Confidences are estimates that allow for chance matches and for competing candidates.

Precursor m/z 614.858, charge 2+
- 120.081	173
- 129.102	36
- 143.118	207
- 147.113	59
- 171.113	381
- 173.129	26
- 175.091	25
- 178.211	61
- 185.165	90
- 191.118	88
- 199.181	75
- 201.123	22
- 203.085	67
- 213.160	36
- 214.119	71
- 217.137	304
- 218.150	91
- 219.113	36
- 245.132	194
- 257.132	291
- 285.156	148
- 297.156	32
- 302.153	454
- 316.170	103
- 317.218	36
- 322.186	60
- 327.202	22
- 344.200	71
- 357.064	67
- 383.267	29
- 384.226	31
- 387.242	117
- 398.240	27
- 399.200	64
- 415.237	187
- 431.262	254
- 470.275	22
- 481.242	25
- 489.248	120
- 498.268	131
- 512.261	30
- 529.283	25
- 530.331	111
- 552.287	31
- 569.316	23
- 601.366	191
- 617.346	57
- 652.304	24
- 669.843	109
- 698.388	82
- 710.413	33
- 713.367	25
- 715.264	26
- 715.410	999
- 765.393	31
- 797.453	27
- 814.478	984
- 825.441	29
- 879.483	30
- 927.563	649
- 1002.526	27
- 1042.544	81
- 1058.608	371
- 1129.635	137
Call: VAMLVNAVNVAK
Confidence: very strong, 99%
PTMs: none; Chemical formula: C54H97N15O15S; Theoretical neutral mass: 1227.7009 Da; Cleavages seen: 11 of 11; Source protein: rRNA biogenesis protein RRP5 (LOC113504910, A0A7E5WR43); Residues whose order the peaks leave open: none
Assignments:
y1+ +K	147.113
y2+ +A	218.150
y3+ +V	317.218
y4+ +N	431.262
y5+ +V	530.331
y6+ +A	601.366
y7+ +N	715.410
y8+ +V	814.478
y9+ +L	927.563
y10+ +M	1058.608
y11+ +A	1129.635
b2+ +VA	171.113
b3+ +M	302.153
b4+ +L	415.237
y1-H2O+	129.102
y2-NH3+	201.123
y7-NH3+	698.388
y8-NH3+	797.453
a2+	143.118
a4+	387.242
internal-AM-CO	175.091
internal-LV-CO	185.165
internal-AM	203.085
internal-LV	213.160
internal-VN	214.119
internal-ML-CO	217.137
internal-ML	245.132
internal-VNA	285.156
internal-AML	316.170
internal-LVN	327.202
internal-MLV	344.200
internal-VNAV	384.226
internal-LVNA	398.240
internal-NAVN	399.200

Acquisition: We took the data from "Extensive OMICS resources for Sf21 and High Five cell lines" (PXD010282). The study's record names Spodoptera frugiperda and Trichoplusia ni. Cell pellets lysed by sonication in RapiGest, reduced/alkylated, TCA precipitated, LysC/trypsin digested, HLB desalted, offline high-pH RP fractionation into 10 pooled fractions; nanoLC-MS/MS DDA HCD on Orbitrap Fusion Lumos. Recorded for this sample: strain: High Five; material: cells; extract: tryptic peptides, high pH reversed-phase prefractionated; method: MaxQuant Andromeda peak list, HCD FTMS. The peptides come from proteins digested with trypsin. The software merged each recognised isotope cluster into one peak at charge 1.